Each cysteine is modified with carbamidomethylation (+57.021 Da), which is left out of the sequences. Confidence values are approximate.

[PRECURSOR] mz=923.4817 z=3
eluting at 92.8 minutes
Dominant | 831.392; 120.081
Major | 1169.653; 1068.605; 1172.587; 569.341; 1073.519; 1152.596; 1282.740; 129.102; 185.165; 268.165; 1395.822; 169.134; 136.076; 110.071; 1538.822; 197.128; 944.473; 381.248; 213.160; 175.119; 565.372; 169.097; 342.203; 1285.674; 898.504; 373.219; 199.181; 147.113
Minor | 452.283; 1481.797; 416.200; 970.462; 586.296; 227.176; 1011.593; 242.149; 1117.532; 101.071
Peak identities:
175.12 y1 +R
831.39 y7
416.20 y7²⁺
944.47 y8 +I
1073.52 y9 +E
1172.59 y10 +V
1285.67 y11 +I
1481.80 y13 +PV
1538.82 y14 +G
213.16 b2 +LV
342.20 b3 +E
970.46 b10
1117.53 b11 +F
185.17 a2
169.10 PA internal
169.13 PV-CO internal
197.13 PV internal
268.17 LGP internal
101.07 Q immonium
110.07 H immonium
120.08 F immonium
First choice: LVEM[+15.9949]GPAGAQFLGPVIVEIPHFGSMR
ID confidence: 0.90
Modifications: oxidation on M4; Calculated monoisotopic mass: 2767.4190 Da; Matched intensity: 56%; Cleavages seen: 12 of 25; Protein match: Ankyrin-3 (ANK3, Q12955); Position in protein: 1046-1071; Neutral mass: 2767.423 Da

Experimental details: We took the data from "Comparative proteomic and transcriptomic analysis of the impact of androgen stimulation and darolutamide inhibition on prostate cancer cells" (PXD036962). Taxonomy: Homo sapiens. Sample details: strain: VCaP; material: prostate cancer cell line. Proteins were digested with trypsin. Mass spectrometer Q Exactive Plus, fragmentation HCD.